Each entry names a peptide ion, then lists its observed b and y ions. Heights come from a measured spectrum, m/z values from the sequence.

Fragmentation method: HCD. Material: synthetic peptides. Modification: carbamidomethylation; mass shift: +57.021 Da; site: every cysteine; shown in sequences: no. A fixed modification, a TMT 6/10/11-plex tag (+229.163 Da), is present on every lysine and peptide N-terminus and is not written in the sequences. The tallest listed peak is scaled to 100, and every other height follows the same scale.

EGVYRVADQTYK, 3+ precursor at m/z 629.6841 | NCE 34
moz=359.213, ab=5.4, label=b1
moz=376.276, ab=13.5, label=y1
moz=417.737, ab=10.8, label=b5^2+
moz=515.303, ab=13.5, label=b3
moz=539.339, ab=13.5, label=y2
moz=560.303, ab=100.0, label=b8^2+
moz=624.333, ab=10.8, label=b9^2+
moz=640.387, ab=13.5, label=y3
moz=674.857, ab=2.7, label=b10^2+
moz=678.366, ab=2.7, label=b4
moz=764.920, ab=10.8, label=y11^2+
moz=768.445, ab=29.7, label=y4
moz=883.472, ab=2.7, label=y5

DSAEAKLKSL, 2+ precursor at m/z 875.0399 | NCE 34
moz=345.197, ab=53.0, label=b1
moz=432.229, ab=14.0, label=b2
moz=503.266, ab=10.0, label=b3
moz=530.806, ab=12.0, label=b6^2+
moz=559.389, ab=36.0, label=y6^2+
moz=576.392, ab=24.0, label=y3
moz=587.348, ab=11.0, label=b7^2+
moz=623.910, ab=9.0, label=y7^2+
moz=632.309, ab=36.0, label=b4
moz=689.476, ab=24.0, label=y4
moz=702.945, ab=100.0, label=y9^2+
moz=765.977, ab=71.0, label=b8^2+
moz=809.493, ab=38.0, label=b9^2+
moz=1046.734, ab=9.0, label=y5
moz=1060.604, ab=30.0, label=b6
moz=1117.771, ab=21.0, label=y6
moz=1173.688, ab=15.0, label=b7
moz=1404.883, ab=23.0, label=y9

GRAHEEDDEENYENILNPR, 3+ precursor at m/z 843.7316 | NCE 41
moz=175.119, ab=100.0, label=y1
moz=222.150, ab=12.1, label=b2^2+
moz=272.172, ab=63.6, label=y2
moz=287.192, ab=20.2, label=b1
moz=326.198, ab=14.1, label=b4^2+
moz=386.215, ab=12.1, label=y3
moz=390.719, ab=19.2, label=b5^2+
moz=443.293, ab=17.2, label=b2
moz=455.241, ab=19.2, label=b6^2+
moz=499.299, ab=20.2, label=y4
moz=512.754, ab=45.5, label=b7^2+
moz=514.330, ab=8.1, label=b3
moz=570.268, ab=88.9, label=b8^2+
moz=612.383, ab=8.1, label=y5
moz=634.789, ab=16.2, label=b9^2+
moz=651.389, ab=8.1, label=b4
moz=699.310, ab=16.2, label=b10^2+
moz=726.426, ab=18.2, label=y6
moz=756.332, ab=26.3, label=b11^2+
moz=780.431, ab=7.1, label=b5
moz=855.468, ab=12.1, label=y7
moz=909.474, ab=4.0, label=b6
moz=1018.532, ab=4.0, label=y8
moz=1024.501, ab=12.1, label=b7
moz=1132.575, ab=5.1, label=y9
moz=1139.528, ab=14.1, label=b8
moz=1268.570, ab=4.0, label=b9
moz=1511.656, ab=5.1, label=b11

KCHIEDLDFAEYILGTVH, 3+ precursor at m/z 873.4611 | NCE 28
moz=156.077, ab=100.0, label=y1
moz=255.145, ab=25.0, label=y2
moz=356.193, ab=8.0, label=y3
moz=413.214, ab=23.0, label=y4
moz=442.762, ab=7.0, label=b3^2+
moz=499.305, ab=17.0, label=b4^2+
moz=526.298, ab=17.0, label=y5
moz=563.826, ab=13.0, label=b5^2+
moz=621.339, ab=39.0, label=b6^2+
moz=677.881, ab=14.0, label=b7^2+
moz=735.395, ab=30.0, label=b8^2+
moz=747.459, ab=8.0, label=b2
moz=802.446, ab=12.0, label=y7
moz=808.929, ab=20.0, label=b9^2+
moz=844.448, ab=30.0, label=b10^2+
moz=908.969, ab=86.0, label=b11^2+
moz=990.500, ab=88.0, label=b12^2+
moz=1047.042, ab=55.0, label=b13^2+
moz=1103.585, ab=27.0, label=b14^2+
moz=1132.095, ab=15.0, label=b15^2+
moz=1149.594, ab=12.0, label=y10
moz=1182.619, ab=15.0, label=b16^2+
moz=1232.153, ab=13.0, label=b17^2+
moz=1264.621, ab=7.0, label=y11

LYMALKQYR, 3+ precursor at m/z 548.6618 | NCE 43
moz=175.119, ab=100.0, label=y1
moz=338.182, ab=16.0, label=y2
moz=343.254, ab=88.0, label=b1
moz=412.253, ab=3.0, label=y4^2+
moz=466.241, ab=15.0, label=y3
moz=468.795, ab=3.0, label=y5^2+
moz=504.314, ab=4.0, label=y6^2+
moz=506.318, ab=72.0, label=b2
moz=569.834, ab=15.0, label=y7^2+
moz=589.872, ab=42.0, label=b6^2+
moz=637.358, ab=56.0, label=b3
moz=651.366, ab=39.0, label=y8^2+
moz=653.901, ab=15.0, label=b7^2+
moz=708.395, ab=57.0, label=b4
moz=821.479, ab=16.0, label=b5
moz=823.499, ab=9.0, label=y4
moz=936.583, ab=8.0, label=y5
moz=1007.620, ab=10.0, label=y6
moz=1138.660, ab=8.0, label=y7
moz=1301.724, ab=9.0, label=y8

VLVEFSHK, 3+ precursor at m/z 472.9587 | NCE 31
moz=257.171, ab=85.0, label=y2^2+
moz=300.687, ab=38.0, label=y3^2+
moz=329.239, ab=12.0, label=b1
moz=374.221, ab=25.0, label=y4^2+
moz=376.276, ab=79.0, label=y1
moz=438.742, ab=4.0, label=y5^2+
moz=442.323, ab=31.0, label=b2
moz=488.277, ab=4.0, label=y6^2+
moz=513.335, ab=54.0, label=y2
moz=521.300, ab=5.0, label=b7^2+
moz=541.391, ab=43.0, label=b3
moz=544.819, ab=4.0, label=y7^2+
moz=600.367, ab=36.0, label=y3
moz=670.434, ab=100.0, label=b4
moz=747.435, ab=11.0, label=y4
moz=817.502, ab=29.0, label=b5
moz=904.534, ab=28.0, label=b6